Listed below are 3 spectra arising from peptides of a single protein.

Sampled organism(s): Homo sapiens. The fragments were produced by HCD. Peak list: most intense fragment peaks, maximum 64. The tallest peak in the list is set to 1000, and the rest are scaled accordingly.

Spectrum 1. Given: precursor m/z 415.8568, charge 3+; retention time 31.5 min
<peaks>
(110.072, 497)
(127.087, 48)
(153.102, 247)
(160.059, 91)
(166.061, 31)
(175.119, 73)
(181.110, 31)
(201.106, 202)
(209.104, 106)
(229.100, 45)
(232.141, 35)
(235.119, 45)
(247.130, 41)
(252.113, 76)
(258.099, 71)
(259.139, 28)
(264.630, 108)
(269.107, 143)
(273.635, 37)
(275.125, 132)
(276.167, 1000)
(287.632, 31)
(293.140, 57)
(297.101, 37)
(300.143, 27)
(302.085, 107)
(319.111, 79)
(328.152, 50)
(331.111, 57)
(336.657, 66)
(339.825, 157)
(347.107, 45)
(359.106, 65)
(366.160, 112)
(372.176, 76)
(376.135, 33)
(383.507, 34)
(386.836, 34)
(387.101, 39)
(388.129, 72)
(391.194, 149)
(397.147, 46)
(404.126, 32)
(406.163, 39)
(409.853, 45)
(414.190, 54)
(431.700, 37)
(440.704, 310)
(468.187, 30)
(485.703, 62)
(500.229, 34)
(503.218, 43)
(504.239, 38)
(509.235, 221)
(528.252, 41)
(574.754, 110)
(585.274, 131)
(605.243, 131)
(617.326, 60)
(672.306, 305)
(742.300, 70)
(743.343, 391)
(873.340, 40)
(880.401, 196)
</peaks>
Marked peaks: 175.119: y1 +R, 276.167: y2 +T, 391.194: y3 +D, 528.252: y4 +H, 264.630: y4²⁺, 585.274: y5 +G, 293.140: y5²⁺, 672.306: y6 +S, 336.657: y6²⁺, 743.343: y7 +A, 372.176: y7²⁺, 880.401: y8 +H, 440.704: y8²⁺, 509.235: y9²⁺ +H, 339.825: y9³⁺, 574.754: y10²⁺ +M, 383.507: y10³⁺, 229.100: b2 +PM, 366.160: b3 +H, 503.218: b4 +H, 252.113: b4²⁺, 287.632: b5²⁺ +A, 485.703: b9²⁺, 259.139: y2-NH3, 431.700: y8-H2O²⁺, 500.229: y9-H2O²⁺, 201.106: a2, 409.853: precursor-H2O³⁺, 181.110: internal-HA-CO, 209.104: internal-HA, 247.130: internal-HH-CO, 269.107: internal-MH, 275.125: internal-HH, 397.147: internal-SGHD, 406.163: internal-MHH, 110.072: H immonium
Best candidate: PMHHASGHDTR (very strong)

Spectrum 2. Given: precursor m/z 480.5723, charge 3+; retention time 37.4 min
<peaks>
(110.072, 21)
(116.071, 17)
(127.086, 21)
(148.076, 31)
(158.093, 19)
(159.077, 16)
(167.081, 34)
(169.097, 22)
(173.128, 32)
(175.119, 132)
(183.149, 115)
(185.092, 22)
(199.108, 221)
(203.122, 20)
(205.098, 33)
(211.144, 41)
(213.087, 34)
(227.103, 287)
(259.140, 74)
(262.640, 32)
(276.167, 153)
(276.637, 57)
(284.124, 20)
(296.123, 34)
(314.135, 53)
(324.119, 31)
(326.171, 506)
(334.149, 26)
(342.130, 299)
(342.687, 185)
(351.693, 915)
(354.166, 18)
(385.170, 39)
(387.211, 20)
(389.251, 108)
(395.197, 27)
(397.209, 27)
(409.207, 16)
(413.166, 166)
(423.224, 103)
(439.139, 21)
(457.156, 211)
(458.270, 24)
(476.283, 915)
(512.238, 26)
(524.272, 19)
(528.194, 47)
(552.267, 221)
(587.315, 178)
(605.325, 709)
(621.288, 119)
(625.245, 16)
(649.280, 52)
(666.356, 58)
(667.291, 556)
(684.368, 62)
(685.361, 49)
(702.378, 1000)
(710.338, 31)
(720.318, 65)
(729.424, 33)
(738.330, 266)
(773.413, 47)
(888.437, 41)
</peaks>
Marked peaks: 175.119: y1 +R, 276.167: y2 +T, 389.251: y3 +I, 476.283: y4 +S, 605.325: y5 +E, 702.378: y6 +P, 351.693: y6²⁺, 773.413: y7 +A, 387.211: y7²⁺, 888.437: y8 +D, 211.144: b2 +PI, 326.171: b3 +D, 423.224: b4 +P, 552.267: b5 +E, 667.291: b6 +D, 738.330: b7 +A, 158.093: y1-NH3, 259.140: y2-NH3, 458.270: y4-H2O, 587.315: y5-H2O, 684.368: y6-H2O, 342.687: y6-H2O²⁺, 649.280: b6-H2O, 720.318: b7-H2O, 183.149: a2, 524.272: a5, 710.338: a7, 169.097: internal-AP, 185.092: internal-DP-CO, 199.108: internal-PE-CO, 213.087: internal-DP, 227.103: internal-PE, 284.124: internal-DAP, 296.123: internal-PES-H2O, 314.135: internal-PES, 324.119: internal-DPE-H2O, 342.130: internal-DPE, 385.170: internal-APES, 413.166: internal-PEDA, 457.156: internal-DPED
Best candidate: PIDPEDAPESITR (very strong)

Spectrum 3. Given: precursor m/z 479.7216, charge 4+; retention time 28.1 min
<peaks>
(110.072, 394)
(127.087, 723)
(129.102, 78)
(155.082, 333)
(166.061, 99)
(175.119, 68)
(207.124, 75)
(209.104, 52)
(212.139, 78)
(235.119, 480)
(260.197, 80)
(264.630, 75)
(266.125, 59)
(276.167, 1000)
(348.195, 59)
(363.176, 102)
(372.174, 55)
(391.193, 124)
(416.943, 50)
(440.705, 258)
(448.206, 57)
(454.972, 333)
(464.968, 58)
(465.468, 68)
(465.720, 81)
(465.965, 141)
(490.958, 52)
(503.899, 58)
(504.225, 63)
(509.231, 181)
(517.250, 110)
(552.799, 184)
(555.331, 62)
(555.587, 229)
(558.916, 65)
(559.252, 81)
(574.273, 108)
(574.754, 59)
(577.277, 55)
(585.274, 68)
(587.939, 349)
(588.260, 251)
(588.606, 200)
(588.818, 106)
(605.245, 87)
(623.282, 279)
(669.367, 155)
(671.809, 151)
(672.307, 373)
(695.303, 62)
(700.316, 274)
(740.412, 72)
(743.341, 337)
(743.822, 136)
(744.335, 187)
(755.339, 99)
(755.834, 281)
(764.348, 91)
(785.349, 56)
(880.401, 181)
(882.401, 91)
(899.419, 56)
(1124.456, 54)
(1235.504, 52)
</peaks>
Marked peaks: 175.119: y1 +R, 276.167: y2 +T, 391.193: y3 +D, 264.630: y4²⁺ +H, 585.274: y5 +G, 672.307: y6 +S, 743.341: y7 +A, 372.174: y7²⁺, 880.401: y8 +H, 440.705: y8²⁺, 509.231: y9²⁺ +H, 574.754: y10²⁺ +M, 623.282: y11²⁺ +P, 671.809: y12²⁺ +P, 448.206: y12³⁺, 700.316: y13²⁺ +G, 764.348: y14²⁺ +Q, 555.587: y15³⁺ +H, 416.943: y15⁴⁺, 587.939: y16³⁺ +P, 465.468: y17⁴⁺ +P, 155.082: b2 +GP, 517.250: b5 +PHQ, 574.273: b6 +G, 899.419: b9 +PPM, 755.339: y14-H2O²⁺, 755.834: y14-NH3²⁺, 882.401: b9-NH3, 127.087: a2, 207.124: internal-PH-CO, 209.104: internal-HA, 235.119: internal-PH, 266.125: internal-HQ, 363.176: internal-PHQ, 110.072: H immonium, 465.720: y17⁴⁺ M+1
Best candidate: GPPHQGPPMHHASGHDTR (very strong)

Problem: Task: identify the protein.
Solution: Cleavage stimulation factor subunit 2 tau variant (CSTF2T, Q9H0L4).

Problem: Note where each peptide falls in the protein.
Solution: PIDPEDAPESITR (118-130), GPPHQGPPMHHASGHDTR (356-373), PMHHASGHDTR (363-373).

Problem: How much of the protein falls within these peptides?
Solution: Coverage: 31 of 616 residues, 5%.